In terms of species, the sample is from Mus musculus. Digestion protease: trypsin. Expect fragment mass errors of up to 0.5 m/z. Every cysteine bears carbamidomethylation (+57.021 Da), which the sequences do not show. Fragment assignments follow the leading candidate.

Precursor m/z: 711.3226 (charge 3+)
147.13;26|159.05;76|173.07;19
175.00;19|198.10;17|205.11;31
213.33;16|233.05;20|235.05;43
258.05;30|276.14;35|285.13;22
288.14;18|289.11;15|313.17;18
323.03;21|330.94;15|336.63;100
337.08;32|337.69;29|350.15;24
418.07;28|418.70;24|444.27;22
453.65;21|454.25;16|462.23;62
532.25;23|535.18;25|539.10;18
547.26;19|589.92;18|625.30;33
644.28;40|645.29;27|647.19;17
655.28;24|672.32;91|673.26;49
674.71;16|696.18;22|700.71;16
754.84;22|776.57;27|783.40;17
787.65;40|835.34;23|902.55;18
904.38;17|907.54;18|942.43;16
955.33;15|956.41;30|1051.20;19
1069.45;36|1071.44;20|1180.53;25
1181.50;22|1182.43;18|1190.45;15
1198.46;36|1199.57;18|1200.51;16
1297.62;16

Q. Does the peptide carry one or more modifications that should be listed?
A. No modifications to list.

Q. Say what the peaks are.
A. 147.13 y1, 276.14 y2, 462.23 y3, 625.30 y4, 313.17 y4²⁺, 696.18 y5, 783.40 y6, 955.33 y8, 1069.45 y9, 1198.46 y10, 1297.62 y11, 672.32 b5, 336.63 b5²⁺, 835.34 b6, 418.70 b6²⁺, 532.25 b8²⁺, 754.84 b13²⁺, 655.28 b5-NH3, 644.28 a5, 535.18 b4 or y9²⁺, 159.05 Imm-W, 673.26 b5 isotope, 1199.57 y10 isotope

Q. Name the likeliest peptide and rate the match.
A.
1. KCVFHYVENGDSAYWEK (prob. 99%)

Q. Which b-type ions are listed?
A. b5, b6, b8 and b13.

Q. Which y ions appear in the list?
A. y1, y2, y3, y4, y5, y6, y8, y9, y10 and y11.

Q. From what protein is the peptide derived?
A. Complement factor H (Cfh, P06909), residues 388 to 404 (other genes whose proteins hold it: 1).